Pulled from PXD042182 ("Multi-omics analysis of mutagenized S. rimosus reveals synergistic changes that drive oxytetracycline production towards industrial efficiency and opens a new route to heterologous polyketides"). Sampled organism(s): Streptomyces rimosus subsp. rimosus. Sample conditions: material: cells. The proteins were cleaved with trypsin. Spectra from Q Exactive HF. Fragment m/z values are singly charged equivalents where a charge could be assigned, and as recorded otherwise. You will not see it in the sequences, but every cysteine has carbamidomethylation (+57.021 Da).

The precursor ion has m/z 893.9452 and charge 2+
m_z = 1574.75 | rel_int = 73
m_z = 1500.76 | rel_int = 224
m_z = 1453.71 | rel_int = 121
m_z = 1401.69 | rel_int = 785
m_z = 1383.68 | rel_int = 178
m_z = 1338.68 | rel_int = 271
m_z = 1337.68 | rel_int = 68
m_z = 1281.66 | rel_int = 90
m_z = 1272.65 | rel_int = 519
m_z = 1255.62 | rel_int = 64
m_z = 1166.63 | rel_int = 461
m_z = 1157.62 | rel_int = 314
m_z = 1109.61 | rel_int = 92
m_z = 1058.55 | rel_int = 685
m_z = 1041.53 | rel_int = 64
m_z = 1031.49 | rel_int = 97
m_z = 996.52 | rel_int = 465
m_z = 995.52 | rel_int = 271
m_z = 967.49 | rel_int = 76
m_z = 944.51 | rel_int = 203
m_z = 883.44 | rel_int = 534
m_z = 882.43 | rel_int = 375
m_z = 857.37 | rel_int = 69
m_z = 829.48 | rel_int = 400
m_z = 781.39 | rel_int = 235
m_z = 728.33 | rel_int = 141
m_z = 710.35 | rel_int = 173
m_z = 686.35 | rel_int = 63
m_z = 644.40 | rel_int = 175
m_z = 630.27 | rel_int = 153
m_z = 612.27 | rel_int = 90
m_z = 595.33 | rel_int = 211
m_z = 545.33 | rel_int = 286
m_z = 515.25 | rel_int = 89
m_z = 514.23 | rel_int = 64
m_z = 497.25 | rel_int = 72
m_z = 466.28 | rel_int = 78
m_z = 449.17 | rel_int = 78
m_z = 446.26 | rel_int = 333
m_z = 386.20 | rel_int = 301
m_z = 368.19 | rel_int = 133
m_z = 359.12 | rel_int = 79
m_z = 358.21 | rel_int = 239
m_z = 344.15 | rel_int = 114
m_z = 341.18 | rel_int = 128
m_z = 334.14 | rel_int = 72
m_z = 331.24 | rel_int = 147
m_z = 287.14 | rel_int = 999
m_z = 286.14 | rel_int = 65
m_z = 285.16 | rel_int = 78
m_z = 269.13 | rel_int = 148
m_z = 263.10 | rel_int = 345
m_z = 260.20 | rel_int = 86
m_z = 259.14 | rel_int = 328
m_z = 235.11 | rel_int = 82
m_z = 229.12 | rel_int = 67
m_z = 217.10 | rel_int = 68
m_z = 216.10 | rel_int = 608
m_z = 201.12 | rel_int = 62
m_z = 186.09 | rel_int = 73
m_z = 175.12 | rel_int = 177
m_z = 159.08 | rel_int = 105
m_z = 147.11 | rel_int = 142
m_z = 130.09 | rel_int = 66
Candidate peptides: {"TGGAVEDVNDGQVVDAIK": "99%"}
Modified residues: none
Molecular formula: C74H123N21O30
Calculated mass: 1785.8745 Da
Precursor error: +0.8 ppm
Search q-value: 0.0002
Source protein: Threonine synthase (thrC3, A0ABY3Z0Q9)
Protein positions: 337-354
Protein's organism: Streptomyces rimosus
Stretches of unproven order: T1-G2, G11-Q12
Identified fragments:
y1+ 147.11
y2+ 260.20
y3+ 331.24
y4+ 446.26
y5+ 545.33
y6+ 644.40
y8+ 829.48
y9+ 944.51
y10+ 1058.55
y11+ 1157.62
y12+ 1272.65
y13+ 1401.69
y14+ 1500.76
b2+ 159.08
b3+ 216.10
b4+ 287.14
b5+ 386.20
b6+ 515.25
b7+ 630.27
y1-NH3+ 130.09
y10-NH3+ 1041.53
y12-NH3+ 1255.62
y13-H2O+ 1383.68
b4-H2O+ 269.13
b5-H2O+ 368.19
b7-H2O+ 612.27
a4+ 259.14
a5+ 358.21
internal GQ 186.09
internal VE-CO 201.12
internal VE 229.12
internal GQV 285.16
internal VDA 286.14
internal VED 344.15
b3+ M+1 217.10